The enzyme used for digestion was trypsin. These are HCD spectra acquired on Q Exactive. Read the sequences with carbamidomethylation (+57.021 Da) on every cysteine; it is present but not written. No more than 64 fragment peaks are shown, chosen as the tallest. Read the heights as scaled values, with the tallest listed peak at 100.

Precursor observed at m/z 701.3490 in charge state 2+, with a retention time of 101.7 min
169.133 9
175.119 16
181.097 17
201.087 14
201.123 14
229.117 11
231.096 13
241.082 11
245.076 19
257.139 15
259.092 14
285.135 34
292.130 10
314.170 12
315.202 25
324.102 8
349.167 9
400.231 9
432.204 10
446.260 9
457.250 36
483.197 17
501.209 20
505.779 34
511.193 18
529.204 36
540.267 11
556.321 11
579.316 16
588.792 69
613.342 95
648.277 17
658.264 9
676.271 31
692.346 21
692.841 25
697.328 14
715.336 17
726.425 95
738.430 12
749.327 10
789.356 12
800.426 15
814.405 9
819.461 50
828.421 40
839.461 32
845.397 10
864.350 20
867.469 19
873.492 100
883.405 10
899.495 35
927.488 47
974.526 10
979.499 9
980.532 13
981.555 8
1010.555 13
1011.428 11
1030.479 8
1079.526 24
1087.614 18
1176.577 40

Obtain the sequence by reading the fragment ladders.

The precursor is at m/z 701.3490, its charge is 2+, and its neutral mass is 1400.683 Da.

y series (read from the C-terminus; start 19.018, water plus a proton):
y1 175.119: +156.101 = R
y? 400.231: +225.112 = maybe P + Q; order not shown
y? 457.250: +57.019 = G
y? 556.321: +99.071 = V
y? 613.342: +57.021 = G
y? 726.425: +113.083 = L/I
y? 873.492: +147.067 = F
y? 1010.555: +137.063 = H
What is left from the last y ion to MH+: 391.14 = a gap, left open

b series | from N-terminus | start H+ (1.007):
b2 245.076: +244.069 = maybe D + E, or M(+15.99) + P; order not shown
b4 529.204: +284.128 = maybe F + H; order not shown
b5 676.271: +147.067 = F
b6 789.356: +113.085 = L/I

Joining the ladders at b 245.076 and y 1010.555: 147.07 = F

Partial sequence: <gap 244.069>FHFLGVG<gap 225.112>R. Mass does not tell L from I, so L stands for either.

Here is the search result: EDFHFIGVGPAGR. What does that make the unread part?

- ED: calculated 244.070, observed 244.069
- PAG: calculated 225.111, observed 225.112
Total: 1400.684 Da calculated, 1400.683 Da from the precursor.

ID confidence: 99%
Ions assigned: 175.119 -> y1, 400.231 -> y4, 457.250 -> y5, 556.321 -> y6, 613.342 -> y7, 726.425 -> y8, 873.492 -> y9, 1010.555 -> y10, 505.779 -> y10++, 579.316 -> y11++, 245.076 -> b2, 529.204 -> b4, 676.271 -> b5, 789.356 -> b6, 511.193 -> b4-H2O, 658.264 -> b5-H2O, 501.209 -> a4, 648.277 -> a5, 692.346 -> parent-H2O++, 692.841 -> parent-NH3++, 257.139 -> internal FH-CO, 285.135 -> internal FH, 432.204 -> internal FHF
Probably co-isolated: RAEQETLVPPVEVYETDK, charge 3, m/z 701.69; its peaks: 715.336 -> b6, 828.421 -> b7, 883.405 -> y7, 927.488 -> b8, 1079.526 -> y9, 1176.577 -> y10